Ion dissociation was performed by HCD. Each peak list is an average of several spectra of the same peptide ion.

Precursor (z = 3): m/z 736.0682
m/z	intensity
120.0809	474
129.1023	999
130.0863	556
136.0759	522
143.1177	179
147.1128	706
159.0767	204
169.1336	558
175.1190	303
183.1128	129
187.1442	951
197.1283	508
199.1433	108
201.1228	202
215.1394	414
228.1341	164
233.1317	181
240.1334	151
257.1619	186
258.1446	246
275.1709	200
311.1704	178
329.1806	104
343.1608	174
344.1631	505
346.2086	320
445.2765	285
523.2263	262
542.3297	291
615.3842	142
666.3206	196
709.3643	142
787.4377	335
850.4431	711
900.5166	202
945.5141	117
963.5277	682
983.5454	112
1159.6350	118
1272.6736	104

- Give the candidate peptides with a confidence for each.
  * TLAGADHAIIPVM(ox)LGDAVVAQK, probability 0.99

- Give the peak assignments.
  y1-H2O 129.1023 | y1-NH3 130.0863 | y1 147.1128 | a2 187.1442 | b2-H2O 197.1283 | int(VV) 199.1433 | b2 215.1394 | y2-H2O 257.1619 | y2-NH3 258.1446 | y2 275.1709 | y3-NH3 329.1806 | int(GDAV) 343.1608 | int(PVM(ox)) 344.1631 | y3 346.2086 | y4 445.2765 | y6 615.3842 | b7 666.3206 | y8 787.4377 | b9 850.4431 | y9 900.5166 | b10-H2O 945.5141 | b10 963.5277 | y10-CH4SO 983.5454

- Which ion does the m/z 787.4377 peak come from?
  The ion at m/z 787.4377 is y8, corresponding to the last 8 residues (GDAVVAQK), charge 1+.

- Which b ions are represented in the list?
  b2, b7, b9 and b10.

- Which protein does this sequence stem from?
  2-amino-3-ketobutyrate coenzyme A ligase (kbl, P0AB77), residues 319 to 340.